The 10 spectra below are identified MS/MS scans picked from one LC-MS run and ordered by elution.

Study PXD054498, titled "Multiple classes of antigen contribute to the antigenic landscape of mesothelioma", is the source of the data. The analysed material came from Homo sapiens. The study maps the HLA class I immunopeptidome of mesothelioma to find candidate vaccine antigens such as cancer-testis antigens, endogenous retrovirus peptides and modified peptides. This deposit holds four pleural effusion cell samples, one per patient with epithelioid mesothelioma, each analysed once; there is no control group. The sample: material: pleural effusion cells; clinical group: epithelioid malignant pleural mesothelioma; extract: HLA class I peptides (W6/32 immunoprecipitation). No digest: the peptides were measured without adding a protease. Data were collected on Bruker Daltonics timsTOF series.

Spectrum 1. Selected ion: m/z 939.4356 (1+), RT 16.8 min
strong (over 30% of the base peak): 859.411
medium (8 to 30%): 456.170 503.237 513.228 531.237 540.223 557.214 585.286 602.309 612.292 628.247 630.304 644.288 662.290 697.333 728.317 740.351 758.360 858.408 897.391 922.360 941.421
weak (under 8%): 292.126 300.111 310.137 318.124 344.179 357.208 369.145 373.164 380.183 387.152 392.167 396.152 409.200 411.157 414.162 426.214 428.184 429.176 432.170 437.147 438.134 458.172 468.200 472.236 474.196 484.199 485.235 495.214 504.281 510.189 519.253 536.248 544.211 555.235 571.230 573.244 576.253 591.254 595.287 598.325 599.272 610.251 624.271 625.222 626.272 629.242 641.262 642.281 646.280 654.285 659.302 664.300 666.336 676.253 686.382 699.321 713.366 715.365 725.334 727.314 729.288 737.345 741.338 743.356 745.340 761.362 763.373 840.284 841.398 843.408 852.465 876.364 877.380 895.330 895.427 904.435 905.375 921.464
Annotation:
ion	m/z
y2-H2O	292.126
int TDT-H2O	300.111
y2	310.137
int TDT	318.124
int TGVV	357.208
int DTGV	373.164
y3	409.200
b5-H2O	414.162
b5	432.170
a6	503.237
b6-H2O	513.228
b6	531.237
a7	602.309
b7-H2O	612.292
b7	630.304
y6	666.336
b8-H2O	740.351
b8-NH3	741.338
b8	758.360
Matches:
  GTDTGVVQY: 99%
Share of listed intensity explained: 26%
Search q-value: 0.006
Source protein: WD repeat-containing protein 19 (WDR19, Q8NEZ3)

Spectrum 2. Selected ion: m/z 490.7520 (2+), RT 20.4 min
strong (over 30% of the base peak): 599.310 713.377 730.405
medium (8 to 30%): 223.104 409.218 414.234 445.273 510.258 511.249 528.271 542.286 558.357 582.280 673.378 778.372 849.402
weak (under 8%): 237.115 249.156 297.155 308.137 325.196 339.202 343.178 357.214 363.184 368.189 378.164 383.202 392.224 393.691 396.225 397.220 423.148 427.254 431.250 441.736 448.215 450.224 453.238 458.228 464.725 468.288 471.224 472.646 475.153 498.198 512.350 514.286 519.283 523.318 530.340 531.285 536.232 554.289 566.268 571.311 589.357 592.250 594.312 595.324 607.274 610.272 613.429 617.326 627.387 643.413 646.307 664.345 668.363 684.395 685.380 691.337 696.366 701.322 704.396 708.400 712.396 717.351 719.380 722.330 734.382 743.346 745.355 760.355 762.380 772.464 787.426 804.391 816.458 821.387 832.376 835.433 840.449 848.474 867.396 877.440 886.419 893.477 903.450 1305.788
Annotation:
ion	m/z
a2	223.104
int DLK	357.214
int GDLK	414.234
b4	423.148
y4	445.273
b5	536.232
y5	558.357
b6-H2O	646.307
y6	673.378
y7-H2O	712.396
y7-NH3	713.377
y7	730.405
b7-H2O	760.355
b7	778.372
b8-NH3	832.376
b8	849.402
y8	893.477
Matches:
  SYGDLKNAI: 99%
Share of listed intensity explained: 44%
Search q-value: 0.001
Source protein: Serine/arginine-rich splicing factor 5 (SRSF5, Q13243)

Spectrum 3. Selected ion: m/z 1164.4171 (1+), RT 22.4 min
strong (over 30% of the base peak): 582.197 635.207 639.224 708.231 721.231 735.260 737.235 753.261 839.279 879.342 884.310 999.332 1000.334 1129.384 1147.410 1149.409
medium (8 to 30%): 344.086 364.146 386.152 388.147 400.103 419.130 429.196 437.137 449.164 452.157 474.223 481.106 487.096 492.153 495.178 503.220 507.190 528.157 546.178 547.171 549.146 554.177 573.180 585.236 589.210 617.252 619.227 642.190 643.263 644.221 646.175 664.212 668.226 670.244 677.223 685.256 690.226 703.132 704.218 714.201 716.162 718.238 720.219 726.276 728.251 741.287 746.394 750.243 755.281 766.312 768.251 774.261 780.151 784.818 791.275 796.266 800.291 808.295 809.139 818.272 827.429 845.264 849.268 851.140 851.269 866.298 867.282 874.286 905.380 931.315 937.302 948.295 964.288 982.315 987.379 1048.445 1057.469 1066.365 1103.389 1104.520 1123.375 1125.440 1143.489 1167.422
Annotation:
ion	m/z
int ESGN	388.147
b4	495.178
b5	582.197
b6	639.224
y6	670.244
b7-H2O	735.260
b7	753.261
b8-H2O	866.298
b8-NH3	867.282
b8	884.310
b9-NH3	982.315
b9	999.332
parent-NH3	1147.410
Matches:
  YSDESGNMDF: 99%
Share of listed intensity explained: 24%
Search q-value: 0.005
Source protein: Calpain small subunit 1 (CAPNS1, P04632)

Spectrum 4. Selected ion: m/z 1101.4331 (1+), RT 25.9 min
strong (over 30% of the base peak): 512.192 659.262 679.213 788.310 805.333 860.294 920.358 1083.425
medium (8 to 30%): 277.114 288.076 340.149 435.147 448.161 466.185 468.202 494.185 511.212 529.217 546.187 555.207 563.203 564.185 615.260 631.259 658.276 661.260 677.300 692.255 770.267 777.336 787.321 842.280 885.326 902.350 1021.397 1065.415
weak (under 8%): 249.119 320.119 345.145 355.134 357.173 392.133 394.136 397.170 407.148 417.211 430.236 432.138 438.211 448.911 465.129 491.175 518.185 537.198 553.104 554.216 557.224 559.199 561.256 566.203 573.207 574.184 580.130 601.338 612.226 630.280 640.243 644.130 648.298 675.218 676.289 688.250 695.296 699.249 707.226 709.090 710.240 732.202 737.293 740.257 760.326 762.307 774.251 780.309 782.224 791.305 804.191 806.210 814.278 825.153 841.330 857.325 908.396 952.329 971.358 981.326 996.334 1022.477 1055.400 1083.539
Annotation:
ion	m/z
int FE-CO	249.119
int FE	277.114
int DGD	288.076
int GDF	320.119
b3	357.173
b4-NH3	397.170
int DGDF	435.147
b5-H2O	511.212
b5-NH3	512.192
b5	529.217
y4-H2O	555.207
y4	573.207
a6	648.298
b6-H2O	658.276
b6-NH3	659.262
b6	676.289
y5	688.250
a7	777.336
b7-H2O	787.321
b7-NH3	788.310
b7	805.333
y7-H2O	842.280
y7	860.294
b8-H2O	902.350
b8	920.358
parent-H2O	1083.425
Matches:
  QIDGDFEDY: 99%
Share of listed intensity explained: 54%
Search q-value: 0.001
Source protein: ATP-binding cassette sub-family F member 1 (ABCF1, Q8NE71)

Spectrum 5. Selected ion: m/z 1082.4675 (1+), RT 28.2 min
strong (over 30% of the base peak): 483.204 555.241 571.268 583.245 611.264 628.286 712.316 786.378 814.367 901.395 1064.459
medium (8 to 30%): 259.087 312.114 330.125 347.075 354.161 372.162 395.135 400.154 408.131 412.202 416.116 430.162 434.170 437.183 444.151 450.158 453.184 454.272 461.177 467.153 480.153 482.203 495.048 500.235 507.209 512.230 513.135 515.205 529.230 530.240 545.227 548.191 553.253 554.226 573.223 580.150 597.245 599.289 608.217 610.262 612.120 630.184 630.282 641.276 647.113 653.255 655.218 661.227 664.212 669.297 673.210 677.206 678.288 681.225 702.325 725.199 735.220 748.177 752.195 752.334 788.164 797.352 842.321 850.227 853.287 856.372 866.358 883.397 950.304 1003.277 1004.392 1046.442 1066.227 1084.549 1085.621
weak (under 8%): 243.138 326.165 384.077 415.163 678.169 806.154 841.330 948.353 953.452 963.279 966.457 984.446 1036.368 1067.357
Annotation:
ion	m/z
int EEA-H2O	312.114
int EEA	330.125
y3-H2O	437.183
b4-NH3	483.204
b4	500.235
b5-H2O	553.253
b5	571.268
y5	583.245
b6-NH3	611.264
b6	628.286
a7	786.378
b7-NH3	797.352
b7	814.367
y7	841.330
b8-H2O	883.397
b8	901.395
parent-H2O	1064.459
Matches:
  QIEEAGWSY: 99%
Share of listed intensity explained: 37%
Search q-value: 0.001
Source protein: ATP-dependent 6-phosphofructokinase, muscle type (PFKM, P08237)

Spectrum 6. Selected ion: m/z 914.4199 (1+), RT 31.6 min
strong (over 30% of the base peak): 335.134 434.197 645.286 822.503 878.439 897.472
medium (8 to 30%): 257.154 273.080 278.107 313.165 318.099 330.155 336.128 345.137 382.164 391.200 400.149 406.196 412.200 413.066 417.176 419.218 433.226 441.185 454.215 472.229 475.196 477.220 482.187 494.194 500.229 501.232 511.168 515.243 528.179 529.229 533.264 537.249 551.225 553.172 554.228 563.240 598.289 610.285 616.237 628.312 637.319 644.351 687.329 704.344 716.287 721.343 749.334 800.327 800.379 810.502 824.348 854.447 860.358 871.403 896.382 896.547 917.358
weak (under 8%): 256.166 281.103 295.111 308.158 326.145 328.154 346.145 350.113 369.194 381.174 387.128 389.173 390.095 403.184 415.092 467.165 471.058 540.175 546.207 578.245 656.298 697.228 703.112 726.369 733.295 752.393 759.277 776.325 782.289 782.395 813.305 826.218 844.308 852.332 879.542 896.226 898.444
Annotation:
ion	m/z
int GVV	256.166
b2	278.107
b3	335.134
y3	382.164
b4-NH3	417.176
int YGVV	419.218
b4	434.197
b5-H2O	515.243
b5	533.264
y6	637.319
b6-NH3	645.286
a7	721.343
b7	749.334
y7-H2O	782.395
y7	800.379
parent-H2O	896.382
Matches:
  NYGVVESF: 99%
Share of listed intensity explained: 29%
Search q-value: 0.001

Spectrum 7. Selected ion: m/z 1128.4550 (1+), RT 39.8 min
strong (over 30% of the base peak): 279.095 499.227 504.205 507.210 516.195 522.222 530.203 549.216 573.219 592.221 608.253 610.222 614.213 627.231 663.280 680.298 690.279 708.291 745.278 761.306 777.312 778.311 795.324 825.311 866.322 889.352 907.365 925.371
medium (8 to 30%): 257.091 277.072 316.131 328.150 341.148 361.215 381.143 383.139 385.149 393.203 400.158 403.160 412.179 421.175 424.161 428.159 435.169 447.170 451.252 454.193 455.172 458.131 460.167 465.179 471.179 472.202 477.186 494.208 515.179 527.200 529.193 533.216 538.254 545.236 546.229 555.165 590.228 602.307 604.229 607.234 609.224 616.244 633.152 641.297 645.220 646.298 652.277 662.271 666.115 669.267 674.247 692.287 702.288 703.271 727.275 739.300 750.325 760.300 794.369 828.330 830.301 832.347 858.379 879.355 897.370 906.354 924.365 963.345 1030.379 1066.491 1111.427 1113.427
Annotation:
ion	m/z
y2-H2O	316.131
y3-H2O	403.160
b5-H2O	504.205
b5	522.222
a6	680.298
b6-H2O	690.279
b6	708.291
b7-H2O	777.312
b7	795.324
y7	866.322
b8-H2O	906.354
b8	924.365
parent-NH3	1111.427
Matches:
  VYDGSWSEW: 99%
Share of listed intensity explained: 20%
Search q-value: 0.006
Source protein: Thiosulfate sulfurtransferase (TST, Q16762)

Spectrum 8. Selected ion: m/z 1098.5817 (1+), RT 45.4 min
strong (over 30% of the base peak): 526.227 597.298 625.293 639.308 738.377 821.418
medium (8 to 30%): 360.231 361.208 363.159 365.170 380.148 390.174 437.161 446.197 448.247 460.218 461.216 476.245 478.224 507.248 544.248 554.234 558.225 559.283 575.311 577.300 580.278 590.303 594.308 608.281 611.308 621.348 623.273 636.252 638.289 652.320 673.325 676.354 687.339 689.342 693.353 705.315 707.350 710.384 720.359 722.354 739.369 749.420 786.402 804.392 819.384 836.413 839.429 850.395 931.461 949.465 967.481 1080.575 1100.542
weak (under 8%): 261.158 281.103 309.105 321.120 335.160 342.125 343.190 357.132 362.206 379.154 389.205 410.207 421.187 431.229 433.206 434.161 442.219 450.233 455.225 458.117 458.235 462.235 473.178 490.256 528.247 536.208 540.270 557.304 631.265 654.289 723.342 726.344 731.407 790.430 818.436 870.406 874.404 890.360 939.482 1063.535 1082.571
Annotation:
ion	m/z
y3-H2O	343.190
y3	361.208
int FIT	362.206
int SQF	363.159
int YSQ	379.154
a4	450.233
b4-H2O	460.218
b4-NH3	461.216
int SQFI	476.245
b4	478.224
int QFIT	490.256
int YSQF	526.227
a5	597.298
b5-NH3	608.281
y5	621.348
b5	625.293
a6	710.384
b6-H2O	720.359
y6-H2O	731.407
b6	738.377
b6 M+1	739.369
y6	749.420
y7-H2O	818.436
b7-H2O	821.418
b7	839.429
a8	939.482
b8-H2O	949.465
b8	967.481
parent-H2O	1080.575
Matches:
  VYSQFITQL: 99%
Share of listed intensity explained: 48%
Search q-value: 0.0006
Source protein: DNA repair protein RAD50 (RAD50, Q92878)

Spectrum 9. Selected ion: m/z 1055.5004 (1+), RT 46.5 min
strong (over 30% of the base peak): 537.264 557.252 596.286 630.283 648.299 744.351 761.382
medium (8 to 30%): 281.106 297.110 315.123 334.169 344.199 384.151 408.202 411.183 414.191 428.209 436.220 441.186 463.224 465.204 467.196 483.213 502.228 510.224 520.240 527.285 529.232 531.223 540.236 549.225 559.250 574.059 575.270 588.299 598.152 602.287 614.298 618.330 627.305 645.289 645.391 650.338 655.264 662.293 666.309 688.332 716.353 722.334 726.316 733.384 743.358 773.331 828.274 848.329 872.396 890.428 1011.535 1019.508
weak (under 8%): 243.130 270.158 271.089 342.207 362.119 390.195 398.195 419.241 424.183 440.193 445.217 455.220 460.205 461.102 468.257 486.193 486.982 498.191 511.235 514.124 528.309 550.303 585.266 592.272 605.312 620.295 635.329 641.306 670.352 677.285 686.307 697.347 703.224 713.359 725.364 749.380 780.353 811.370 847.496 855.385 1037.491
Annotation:
ion	m/z
int EGQL	428.209
b4	463.224
b5-H2O	502.228
b5	520.240
a6	620.295
b6-H2O	630.283
b6	648.299
y6	722.334
a7	733.384
b7-NH3	744.351
b7	761.382
b8	890.428
parent-H2O	1037.491
Matches:
  FSVEGQLEF: 99%
Share of listed intensity explained: 28%
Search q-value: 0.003

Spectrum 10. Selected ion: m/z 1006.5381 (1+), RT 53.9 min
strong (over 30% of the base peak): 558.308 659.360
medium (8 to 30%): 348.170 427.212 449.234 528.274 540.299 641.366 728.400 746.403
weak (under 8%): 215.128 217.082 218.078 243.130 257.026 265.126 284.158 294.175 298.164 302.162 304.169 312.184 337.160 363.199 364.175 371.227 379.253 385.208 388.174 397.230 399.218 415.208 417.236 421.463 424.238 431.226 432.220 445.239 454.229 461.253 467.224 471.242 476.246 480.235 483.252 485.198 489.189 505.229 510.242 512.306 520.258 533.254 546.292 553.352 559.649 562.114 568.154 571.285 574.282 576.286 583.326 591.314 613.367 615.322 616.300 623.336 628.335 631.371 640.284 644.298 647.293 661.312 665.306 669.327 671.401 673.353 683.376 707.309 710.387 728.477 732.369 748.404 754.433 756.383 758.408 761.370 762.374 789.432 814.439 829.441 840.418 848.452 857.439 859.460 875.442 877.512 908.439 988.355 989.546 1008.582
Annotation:
ion	m/z
int SE	217.082
y2-H2O	243.130
int SIT-H2O	284.158
int ITP-H2O	294.175
int SIT	302.162
int ITP	312.184
y3	348.170
int SITP	399.218
int PLSE	427.212
b4-H2O	431.226
b4	449.234
y4	461.253
b5-H2O	528.274
y5-H2O	540.299
b5	546.292
y5	558.308
a6	631.371
b6-H2O	641.366
b6	659.360
b7-H2O	728.400
b7	746.403
y7-H2O	754.433
b8-H2O	857.439
y8	859.460
b8	875.442
Matches:
  FSITPLSEL: 99%
Share of listed intensity explained: 63%
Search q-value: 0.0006
Source protein: Condensin complex subunit 3 (NCAPG, Q9BPX3)